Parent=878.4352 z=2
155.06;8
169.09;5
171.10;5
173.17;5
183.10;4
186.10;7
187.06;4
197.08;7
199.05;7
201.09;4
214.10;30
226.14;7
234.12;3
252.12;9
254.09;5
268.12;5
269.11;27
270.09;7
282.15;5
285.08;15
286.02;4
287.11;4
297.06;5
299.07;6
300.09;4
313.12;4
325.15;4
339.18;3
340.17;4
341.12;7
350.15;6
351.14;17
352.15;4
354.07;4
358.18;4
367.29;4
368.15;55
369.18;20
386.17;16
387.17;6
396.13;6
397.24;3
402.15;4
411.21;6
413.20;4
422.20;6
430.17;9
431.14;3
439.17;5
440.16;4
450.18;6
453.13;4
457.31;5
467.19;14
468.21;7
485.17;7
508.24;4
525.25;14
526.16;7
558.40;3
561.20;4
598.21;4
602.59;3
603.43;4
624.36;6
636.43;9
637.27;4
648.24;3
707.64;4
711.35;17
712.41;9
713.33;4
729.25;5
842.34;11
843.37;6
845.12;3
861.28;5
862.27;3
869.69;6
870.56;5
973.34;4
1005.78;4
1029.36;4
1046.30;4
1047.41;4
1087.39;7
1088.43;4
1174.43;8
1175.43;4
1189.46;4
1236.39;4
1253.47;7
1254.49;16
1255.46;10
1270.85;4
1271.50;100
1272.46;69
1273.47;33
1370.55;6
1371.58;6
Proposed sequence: VNATVPSNMMSVNGQAK(+8.01) [0.99]
Modifications: a heavy SILAC label on K17
Monoisotopic mass: 1754.8535 Da
Share of listed intensity explained: 57%
Backbone bonds with an ion: 14 of 16
Stretches of unproven order: V1-N2, G14-Q15
Ions assigned: 1271.50 -> y12 | 1272.46 -> y12 M+1 | 368.15 -> b4-18 | 214.10 -> b2 | 711.35 -> y7 | 386.17 -> b4 | 1254.49 -> y12-17 | 285.08 -> b3 | 525.25 -> y5 | 467.19 -> b5-18 | 842.34 -> y8 | 1255.46 -> y12-17 M+1 | 712.41 -> y7 M+1 | 636.43 -> y12^2+ | 1174.43 -> y11 | 155.06 -> y1 | 226.14 -> y2 | 197.08 -> b2-17 | 485.17 -> b5 | 186.10 -> a2 | 1087.39 -> y10 | 1253.47 -> y12-18 | 843.37 -> y8 M+1 | 624.36 -> y6 | 411.21 -> y4 | 1370.55 -> y13 | 1371.58 -> y13 M+1 | 387.17 -> b4 M+1 | 457.31 -> a5 | 268.12 -> b3-17 | 973.34 -> y9 | 1175.43 -> y11 M+1 | 1088.43 -> y10 M+1 | 358.18 -> a4 | 508.24 -> y5-17

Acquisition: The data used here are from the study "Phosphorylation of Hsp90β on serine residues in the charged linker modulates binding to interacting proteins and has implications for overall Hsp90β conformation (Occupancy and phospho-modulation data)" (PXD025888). The biological source of the sample is Homo sapiens. Which instrument? Orbitrap Fusion. Expect fragment mass errors of up to 0.5 m/z.